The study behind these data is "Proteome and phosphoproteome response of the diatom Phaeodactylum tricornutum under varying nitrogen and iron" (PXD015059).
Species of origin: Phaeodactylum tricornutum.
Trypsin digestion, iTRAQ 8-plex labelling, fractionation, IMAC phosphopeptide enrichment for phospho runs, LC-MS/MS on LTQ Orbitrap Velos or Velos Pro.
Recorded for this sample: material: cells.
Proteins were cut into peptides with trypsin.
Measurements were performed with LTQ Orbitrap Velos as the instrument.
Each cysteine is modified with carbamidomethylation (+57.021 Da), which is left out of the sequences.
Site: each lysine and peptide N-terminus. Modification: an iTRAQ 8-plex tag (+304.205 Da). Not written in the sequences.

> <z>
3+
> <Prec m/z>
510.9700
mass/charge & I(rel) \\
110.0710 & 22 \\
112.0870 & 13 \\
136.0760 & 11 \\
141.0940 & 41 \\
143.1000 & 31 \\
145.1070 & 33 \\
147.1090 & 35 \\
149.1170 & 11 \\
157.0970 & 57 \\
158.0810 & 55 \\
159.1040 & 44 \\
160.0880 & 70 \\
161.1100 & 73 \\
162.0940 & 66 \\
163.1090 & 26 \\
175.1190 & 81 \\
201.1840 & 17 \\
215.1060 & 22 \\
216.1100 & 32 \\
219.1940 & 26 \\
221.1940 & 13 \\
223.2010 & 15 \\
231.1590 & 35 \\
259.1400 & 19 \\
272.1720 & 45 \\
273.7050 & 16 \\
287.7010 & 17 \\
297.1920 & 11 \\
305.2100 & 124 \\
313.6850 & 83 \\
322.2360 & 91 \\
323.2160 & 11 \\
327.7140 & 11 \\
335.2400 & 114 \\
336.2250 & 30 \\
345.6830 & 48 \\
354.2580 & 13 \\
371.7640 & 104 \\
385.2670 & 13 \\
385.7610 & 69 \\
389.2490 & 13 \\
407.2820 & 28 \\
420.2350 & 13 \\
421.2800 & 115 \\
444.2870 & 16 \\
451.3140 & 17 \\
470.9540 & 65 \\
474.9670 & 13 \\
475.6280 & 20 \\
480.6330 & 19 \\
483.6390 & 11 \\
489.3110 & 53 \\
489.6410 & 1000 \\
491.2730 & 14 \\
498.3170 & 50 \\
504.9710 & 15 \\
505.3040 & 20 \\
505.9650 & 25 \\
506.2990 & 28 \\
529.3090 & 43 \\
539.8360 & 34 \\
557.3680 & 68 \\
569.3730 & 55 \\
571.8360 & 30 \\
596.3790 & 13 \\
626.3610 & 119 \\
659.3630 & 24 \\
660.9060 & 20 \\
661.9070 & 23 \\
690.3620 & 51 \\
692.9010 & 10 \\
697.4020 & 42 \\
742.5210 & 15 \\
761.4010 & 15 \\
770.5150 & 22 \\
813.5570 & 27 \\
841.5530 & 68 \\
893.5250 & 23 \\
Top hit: RLPVAPGM[Oxidation]ITR
Posterior probability: 99%
Molecular formula: C60[13C]7H119N20[15N]O17S; Mass error: -8.9 ppm; Share of listed intensity explained: 58%; Protein's organism: Phaeodactylum tricornutum; Measured neutral mass: 1529.888 Da; Order not shown by the fragments: P6-G7, I9-T10
Ions assigned:
mz,ion
175.1190,y1
389.2490,y3
690.3620,y6
345.6830,y6^2+
761.4010,y7
231.1590,b1^2+
287.7010,b2^2+
336.2250,b3^2+
770.5150,b4
385.7610,b4^2+
841.5530,b5
421.2800,b5^2+
498.3170,b7^2+
571.8360,b8^2+
259.1400,y2-NH3
529.3090,y5-CH4SO
626.3610,y6-CH4SO
313.6850,y6-CH4SO^2+
557.3680,b2-NH3
327.7140,b3-NH3^2+
489.3110,b7-H2O^2+
742.5210,a4
813.5570,a5
489.6410,prec-CH4SO^3+
504.9710,prec-H2O^3+
112.0870,immonium R-NH3
305.2100,cleaved tag
505.3040,prec-H2O^3+ iso1